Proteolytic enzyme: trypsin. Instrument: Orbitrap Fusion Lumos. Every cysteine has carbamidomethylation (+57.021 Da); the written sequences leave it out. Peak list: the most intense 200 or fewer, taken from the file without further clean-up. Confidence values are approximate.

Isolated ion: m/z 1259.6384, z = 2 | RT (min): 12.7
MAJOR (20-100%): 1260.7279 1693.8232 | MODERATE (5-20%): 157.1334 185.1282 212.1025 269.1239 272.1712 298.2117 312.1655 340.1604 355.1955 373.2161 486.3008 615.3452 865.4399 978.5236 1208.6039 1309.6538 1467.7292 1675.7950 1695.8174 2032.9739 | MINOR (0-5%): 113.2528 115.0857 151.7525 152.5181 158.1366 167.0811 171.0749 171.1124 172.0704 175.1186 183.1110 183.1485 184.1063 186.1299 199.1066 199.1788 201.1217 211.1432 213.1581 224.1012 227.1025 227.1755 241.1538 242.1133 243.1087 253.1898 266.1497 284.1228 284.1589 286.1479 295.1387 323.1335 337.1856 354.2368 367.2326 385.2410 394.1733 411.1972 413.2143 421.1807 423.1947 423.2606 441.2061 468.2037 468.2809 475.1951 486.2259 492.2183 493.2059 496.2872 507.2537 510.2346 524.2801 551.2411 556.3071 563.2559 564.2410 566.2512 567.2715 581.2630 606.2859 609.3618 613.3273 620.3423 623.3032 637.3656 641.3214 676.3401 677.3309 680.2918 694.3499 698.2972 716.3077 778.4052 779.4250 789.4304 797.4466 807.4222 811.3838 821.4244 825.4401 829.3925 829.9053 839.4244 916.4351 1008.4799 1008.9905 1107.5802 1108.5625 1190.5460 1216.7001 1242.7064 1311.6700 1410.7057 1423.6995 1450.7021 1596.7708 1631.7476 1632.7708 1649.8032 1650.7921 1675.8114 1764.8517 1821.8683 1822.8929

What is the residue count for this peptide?
Residues: 24.

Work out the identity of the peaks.
175.1186 y1
272.1712 y2
373.2161 y3
486.3008 y4
615.3452 y5
778.4052 y6
865.4399 y7
978.5236 y8
1208.6039 y10
1309.6538 y11
1410.7057 y12
1467.7292 y13
1596.7708 y14
1693.8232 y15
1764.8517 y16
1821.8683 y17
185.1282 b2
298.2117 b3
385.2410 b4
825.4401 b9
1108.5625 b12
2032.9739 b20
1450.7021 y13-NH3
1675.8114 y15-H2O
1008.4799 y19-NH3 2+
367.2326 b4-H2O
468.2809 b5-H2O
157.1334 a2
797.4466 a9
171.1124 internal-TP-CO
172.0704 internal-NG
183.1110 internal-LS-H2O
184.1063 internal-PN-CO
199.1066 internal-TP
199.1788 internal-LL-CO
201.1217 internal-LS
212.1025 internal-PN
227.1025 internal-PE
227.1755 internal-LL
243.1087 internal-NGA
269.1239 internal-PNG
284.1228 internal-PEG
340.1604 internal-PNGA
566.2512 internal-PNGAPE
158.1366 a2 isotope
186.1299 b2 isotope
1008.9905 y19-NH3 2+ isotope

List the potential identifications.
1) ALLSTPNGAPEGTTTEISYEITPR (confidence 0.99)

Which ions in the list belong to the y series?
y1, y2, y3, y4, y5, y6, y7, y8, y10, y11, y12, y13, y14, y15, y16 and y17.

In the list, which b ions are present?
b2, b3, b4, b9, b12 and b20.